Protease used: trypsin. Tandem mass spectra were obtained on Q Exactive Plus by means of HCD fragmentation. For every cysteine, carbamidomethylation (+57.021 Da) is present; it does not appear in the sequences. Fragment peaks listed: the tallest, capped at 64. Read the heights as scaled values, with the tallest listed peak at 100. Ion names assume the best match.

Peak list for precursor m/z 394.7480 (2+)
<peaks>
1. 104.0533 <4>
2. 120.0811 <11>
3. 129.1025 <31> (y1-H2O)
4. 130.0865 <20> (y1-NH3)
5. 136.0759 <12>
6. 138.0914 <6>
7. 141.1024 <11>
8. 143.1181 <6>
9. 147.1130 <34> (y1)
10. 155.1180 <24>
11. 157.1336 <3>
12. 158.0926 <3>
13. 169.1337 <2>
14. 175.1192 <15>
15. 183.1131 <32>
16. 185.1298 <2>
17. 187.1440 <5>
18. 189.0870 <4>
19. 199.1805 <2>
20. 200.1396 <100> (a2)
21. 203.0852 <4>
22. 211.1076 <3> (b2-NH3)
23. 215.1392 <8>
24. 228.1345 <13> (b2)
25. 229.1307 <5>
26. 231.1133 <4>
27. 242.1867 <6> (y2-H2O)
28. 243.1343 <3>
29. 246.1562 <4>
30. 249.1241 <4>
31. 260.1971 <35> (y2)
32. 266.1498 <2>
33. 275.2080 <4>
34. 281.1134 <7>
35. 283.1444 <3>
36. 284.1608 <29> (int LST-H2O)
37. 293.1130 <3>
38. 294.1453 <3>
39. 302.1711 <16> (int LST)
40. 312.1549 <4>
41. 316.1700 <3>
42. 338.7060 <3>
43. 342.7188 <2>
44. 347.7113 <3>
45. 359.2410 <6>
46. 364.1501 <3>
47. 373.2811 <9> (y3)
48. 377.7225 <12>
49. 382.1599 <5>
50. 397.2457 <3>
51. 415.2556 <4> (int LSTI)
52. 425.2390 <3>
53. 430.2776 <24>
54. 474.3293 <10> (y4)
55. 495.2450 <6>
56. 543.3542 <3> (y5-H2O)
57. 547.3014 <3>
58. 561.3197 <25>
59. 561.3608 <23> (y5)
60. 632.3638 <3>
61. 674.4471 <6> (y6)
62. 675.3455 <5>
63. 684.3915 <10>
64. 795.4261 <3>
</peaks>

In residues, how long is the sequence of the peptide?
7 residues.

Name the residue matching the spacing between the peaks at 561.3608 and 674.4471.
The step is 113.0863; leucine or isoleucine (L/I) has residue mass 113.0841 and matches it.

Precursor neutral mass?
Evaluating 2 × (m/z − 1.00728) gives 787.481 Da.

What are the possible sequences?
NLSTILK (prob. 0.99)